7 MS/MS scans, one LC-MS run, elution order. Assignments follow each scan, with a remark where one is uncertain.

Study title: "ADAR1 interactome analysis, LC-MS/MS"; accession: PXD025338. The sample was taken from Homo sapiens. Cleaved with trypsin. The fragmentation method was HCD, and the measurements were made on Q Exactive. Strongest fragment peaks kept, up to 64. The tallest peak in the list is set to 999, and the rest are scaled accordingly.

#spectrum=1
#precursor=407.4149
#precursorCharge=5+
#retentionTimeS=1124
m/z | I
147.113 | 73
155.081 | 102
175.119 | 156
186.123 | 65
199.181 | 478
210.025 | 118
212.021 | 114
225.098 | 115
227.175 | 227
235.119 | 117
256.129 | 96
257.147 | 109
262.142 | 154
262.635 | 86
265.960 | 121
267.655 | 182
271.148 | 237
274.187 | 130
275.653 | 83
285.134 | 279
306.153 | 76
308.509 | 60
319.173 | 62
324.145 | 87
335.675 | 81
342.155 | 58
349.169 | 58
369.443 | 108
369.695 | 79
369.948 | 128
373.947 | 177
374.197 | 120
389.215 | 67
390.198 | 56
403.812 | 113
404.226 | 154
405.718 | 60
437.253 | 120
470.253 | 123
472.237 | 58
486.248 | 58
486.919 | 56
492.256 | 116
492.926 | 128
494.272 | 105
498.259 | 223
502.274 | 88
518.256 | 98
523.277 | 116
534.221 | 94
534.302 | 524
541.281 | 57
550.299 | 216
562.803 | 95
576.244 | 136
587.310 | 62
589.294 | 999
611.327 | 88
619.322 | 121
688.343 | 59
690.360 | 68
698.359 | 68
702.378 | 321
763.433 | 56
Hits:
- HFGKAP(ox)GTPHSHTKPYVR - moderate, 65%
- HFGKAPGTP(ox)HSHTKPYVR - very weak, 5%
Annotated peaks, assuming the first: [(175.119, "y1"), (256.129, "internal GTP"), (262.142, "b5-H2O²⁺"), (262.635, "b5-NH3²⁺"), (267.655, "y4²⁺"), (271.148, "b5²⁺"), (274.187, "y2"), (285.134, "b2"), (324.145, "b3-H2O"), (342.155, "b3"), (389.215, "internal KPY"), (403.812, "prec-H2O⁵⁺"), (404.226, "internal FGKA"), (437.253, "y3"), (470.253, "b4"), (494.272, "y8²⁺"), (498.259, "y13³⁺"), (523.277, "b5-H2O"), (534.302, "y4"), (541.281, "b5"), (562.803, "y9²⁺"), (611.327, "y10²⁺"), (690.360, "y12²⁺")]

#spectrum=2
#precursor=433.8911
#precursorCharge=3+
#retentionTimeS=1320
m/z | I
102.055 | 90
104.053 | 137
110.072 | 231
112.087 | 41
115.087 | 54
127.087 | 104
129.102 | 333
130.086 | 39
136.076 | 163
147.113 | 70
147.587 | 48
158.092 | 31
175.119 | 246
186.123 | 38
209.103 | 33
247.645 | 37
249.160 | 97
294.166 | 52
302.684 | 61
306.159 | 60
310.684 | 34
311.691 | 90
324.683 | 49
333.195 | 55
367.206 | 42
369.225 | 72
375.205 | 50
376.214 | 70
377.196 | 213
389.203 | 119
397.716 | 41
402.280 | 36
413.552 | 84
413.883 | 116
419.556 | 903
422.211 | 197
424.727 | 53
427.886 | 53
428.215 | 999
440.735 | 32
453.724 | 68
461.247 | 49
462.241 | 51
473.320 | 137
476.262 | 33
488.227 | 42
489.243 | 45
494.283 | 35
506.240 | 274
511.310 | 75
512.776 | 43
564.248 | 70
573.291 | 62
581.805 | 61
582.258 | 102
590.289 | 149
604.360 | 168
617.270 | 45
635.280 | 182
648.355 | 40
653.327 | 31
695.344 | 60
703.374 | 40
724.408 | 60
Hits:
- HRISK(carb)EEAMR - strong, 90%
Explained intensity: 47%
Bonds covered: 8 of 9
Taxon: Homo sapiens
Annotated peaks: [(102.055, "imm(E)"), (104.053, "imm(M)"), (110.072, "imm(H)"), (112.087, "imm(R-NH3)"), (147.587, "b2²⁺"), (158.092, "y1-NH3"), (175.119, "y1"), (247.645, "b4²⁺"), (294.166, "b2"), (306.159, "y2"), (324.683, "b5-NH3²⁺"), (333.195, "b5²⁺"), (377.196, "y3"), (389.203, "b6-NH3²⁺"), (397.716, "b6²⁺"), (427.886, "prec-H2O³⁺"), (428.215, "prec-NH3³⁺"), (453.724, "b7-NH3²⁺"), (462.241, "b7²⁺"), (488.227, "y4-H2O"), (489.243, "b8-NH3²⁺"), (494.283, "b4"), (506.240, "y4"), (573.291, "y9-NH3²⁺"), (581.805, "y9²⁺"), (617.270, "y5-H2O"), (635.280, "y5"), (648.355, "b5-NH3")]

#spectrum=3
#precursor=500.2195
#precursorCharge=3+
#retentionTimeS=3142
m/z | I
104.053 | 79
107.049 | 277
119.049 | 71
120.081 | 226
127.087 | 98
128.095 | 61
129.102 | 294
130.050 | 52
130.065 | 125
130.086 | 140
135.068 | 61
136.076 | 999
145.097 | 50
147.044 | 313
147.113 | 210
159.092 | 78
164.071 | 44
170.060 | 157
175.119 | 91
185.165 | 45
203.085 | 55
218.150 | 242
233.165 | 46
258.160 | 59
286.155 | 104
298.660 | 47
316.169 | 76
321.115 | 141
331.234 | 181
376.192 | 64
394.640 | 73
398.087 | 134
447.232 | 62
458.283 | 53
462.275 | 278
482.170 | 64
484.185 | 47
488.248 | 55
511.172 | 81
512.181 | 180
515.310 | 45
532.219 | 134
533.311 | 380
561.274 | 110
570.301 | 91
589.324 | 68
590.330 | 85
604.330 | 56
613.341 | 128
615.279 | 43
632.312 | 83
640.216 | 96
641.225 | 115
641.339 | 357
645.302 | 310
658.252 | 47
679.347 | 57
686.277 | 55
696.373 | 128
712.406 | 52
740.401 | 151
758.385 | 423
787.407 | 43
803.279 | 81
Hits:
- KSEIEYYAMLAK + an iron(III) ion in place of three protons (+52.911 Da) (site open) - strong, 90%
Taxon: Homo sapiens
Annotated peaks: [(104.053, "imm(M)"), (129.102, "y1-H2O"), (130.086, "y1-NH3"), (136.076, "imm(Y)"), (147.113, "y1"), (218.150, "y2"), (316.169, "internal AML"), (331.234, "y3"), (398.087, "b3"), (462.275, "y4"), (511.172, "b4"), (533.311, "y5"), (640.216, "b5"), (679.347, "y6-NH3"), (696.373, "y6"), (803.279, "b6")]

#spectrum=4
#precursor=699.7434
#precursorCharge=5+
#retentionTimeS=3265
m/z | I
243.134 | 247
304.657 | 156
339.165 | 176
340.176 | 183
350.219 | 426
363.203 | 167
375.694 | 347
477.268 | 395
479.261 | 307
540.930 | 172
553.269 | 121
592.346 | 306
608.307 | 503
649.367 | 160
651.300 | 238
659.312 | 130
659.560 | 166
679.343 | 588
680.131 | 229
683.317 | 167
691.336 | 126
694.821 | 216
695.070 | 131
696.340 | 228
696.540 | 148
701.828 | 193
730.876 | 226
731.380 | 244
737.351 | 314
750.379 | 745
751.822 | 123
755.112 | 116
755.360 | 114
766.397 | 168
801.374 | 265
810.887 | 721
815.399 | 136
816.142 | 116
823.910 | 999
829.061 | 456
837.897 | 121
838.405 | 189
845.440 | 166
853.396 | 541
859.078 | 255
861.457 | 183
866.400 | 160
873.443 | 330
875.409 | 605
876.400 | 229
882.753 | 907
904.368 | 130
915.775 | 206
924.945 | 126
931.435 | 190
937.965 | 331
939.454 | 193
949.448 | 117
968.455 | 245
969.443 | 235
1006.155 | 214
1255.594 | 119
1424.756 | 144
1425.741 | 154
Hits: no reliable match

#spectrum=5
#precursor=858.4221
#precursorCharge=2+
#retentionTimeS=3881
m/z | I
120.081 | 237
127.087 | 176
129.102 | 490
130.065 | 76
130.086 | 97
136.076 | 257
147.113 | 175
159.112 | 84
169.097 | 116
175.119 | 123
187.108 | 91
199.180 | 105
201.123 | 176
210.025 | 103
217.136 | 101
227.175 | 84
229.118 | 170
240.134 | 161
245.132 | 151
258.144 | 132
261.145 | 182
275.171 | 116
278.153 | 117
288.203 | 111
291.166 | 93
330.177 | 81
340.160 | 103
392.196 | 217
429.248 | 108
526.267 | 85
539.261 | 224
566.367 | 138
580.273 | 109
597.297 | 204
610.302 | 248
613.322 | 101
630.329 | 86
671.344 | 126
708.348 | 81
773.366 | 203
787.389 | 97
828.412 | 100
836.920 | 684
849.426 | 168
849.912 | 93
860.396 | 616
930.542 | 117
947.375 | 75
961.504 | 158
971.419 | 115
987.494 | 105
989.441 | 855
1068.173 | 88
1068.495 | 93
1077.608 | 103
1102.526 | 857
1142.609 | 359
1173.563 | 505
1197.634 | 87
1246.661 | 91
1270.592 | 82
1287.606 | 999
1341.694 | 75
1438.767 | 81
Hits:
- VSAK(carb)NALESYAFNMK - strong, 90%
Explained intensity: 61%
Bonds covered: 13 of 14
Taxon: Homo sapiens
Annotated peaks: [(120.081, "imm(F)"), (129.102, "y1-H2O"), (130.086, "y1-NH3"), (136.076, "imm(Y)"), (147.113, "y1"), (159.112, "a2"), (169.097, "b2-H2O"), (187.108, "b2"), (240.134, "b3-H2O"), (258.144, "b3"), (278.153, "y2"), (330.177, "internal SAK(carb)"), (392.196, "y3"), (429.248, "b4"), (526.267, "b5-NH3"), (539.261, "y4"), (597.297, "b6-NH3"), (610.302, "y5"), (773.366, "y6"), (849.426, "prec-H2O²⁺"), (849.912, "prec-NH3²⁺"), (860.396, "y7"), (971.419, "y8-H2O"), (989.441, "y8"), (1102.526, "y9"), (1173.563, "y10"), (1287.606, "y11")]

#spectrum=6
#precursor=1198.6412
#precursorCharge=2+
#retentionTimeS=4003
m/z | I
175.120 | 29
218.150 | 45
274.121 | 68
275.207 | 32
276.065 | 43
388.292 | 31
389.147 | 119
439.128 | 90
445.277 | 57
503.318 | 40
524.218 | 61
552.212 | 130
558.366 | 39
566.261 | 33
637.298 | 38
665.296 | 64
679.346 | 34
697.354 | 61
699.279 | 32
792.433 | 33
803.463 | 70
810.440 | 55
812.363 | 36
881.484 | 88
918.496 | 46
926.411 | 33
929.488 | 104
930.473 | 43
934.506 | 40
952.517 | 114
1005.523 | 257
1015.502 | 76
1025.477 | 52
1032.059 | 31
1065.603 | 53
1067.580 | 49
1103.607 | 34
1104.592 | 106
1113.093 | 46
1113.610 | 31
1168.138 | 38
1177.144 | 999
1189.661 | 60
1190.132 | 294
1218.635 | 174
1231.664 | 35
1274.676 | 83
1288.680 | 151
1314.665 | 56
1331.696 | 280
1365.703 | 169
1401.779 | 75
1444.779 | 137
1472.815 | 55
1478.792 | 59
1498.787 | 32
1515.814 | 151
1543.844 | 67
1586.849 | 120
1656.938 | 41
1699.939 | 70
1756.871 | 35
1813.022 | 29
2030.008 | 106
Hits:
- YVASYLLAALGGNSSPSAK(carb)DIKK - moderate, 75%
Annotated peaks: [(275.207, "y2"), (388.292, "y3"), (503.318, "y4"), (566.261, "b5-H2O"), (679.346, "b6-H2O"), (697.354, "b6"), (792.433, "b7-H2O"), (810.440, "b7"), (881.484, "b8"), (934.506, "b9-H2O"), (952.517, "b9"), (1032.059, "y20²⁺"), (1065.603, "b10"), (1067.580, "y21²⁺"), (1103.607, "y10"), (1190.132, "prec-NH3²⁺"), (1274.676, "y12"), (1314.665, "y13-NH3"), (1331.696, "y13"), (1444.779, "y14"), (1498.787, "y15-NH3"), (1515.814, "y15"), (1586.849, "y16"), (1699.939, "y17"), (1813.022, "y18")]

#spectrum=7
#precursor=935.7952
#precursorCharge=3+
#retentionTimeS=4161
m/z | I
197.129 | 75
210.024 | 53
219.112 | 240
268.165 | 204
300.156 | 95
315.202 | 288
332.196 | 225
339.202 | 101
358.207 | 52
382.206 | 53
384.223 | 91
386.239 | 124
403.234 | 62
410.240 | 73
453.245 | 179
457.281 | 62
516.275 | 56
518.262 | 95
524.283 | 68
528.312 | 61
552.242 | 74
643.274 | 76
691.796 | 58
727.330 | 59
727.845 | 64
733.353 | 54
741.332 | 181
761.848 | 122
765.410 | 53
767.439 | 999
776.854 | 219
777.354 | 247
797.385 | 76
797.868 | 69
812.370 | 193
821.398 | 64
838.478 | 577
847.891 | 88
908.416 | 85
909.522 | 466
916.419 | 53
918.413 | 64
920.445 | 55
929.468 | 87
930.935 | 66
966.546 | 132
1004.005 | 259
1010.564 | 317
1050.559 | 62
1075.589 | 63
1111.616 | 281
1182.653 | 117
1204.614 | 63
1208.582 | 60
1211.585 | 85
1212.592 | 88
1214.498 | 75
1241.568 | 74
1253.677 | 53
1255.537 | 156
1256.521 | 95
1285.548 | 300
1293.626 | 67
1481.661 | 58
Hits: none found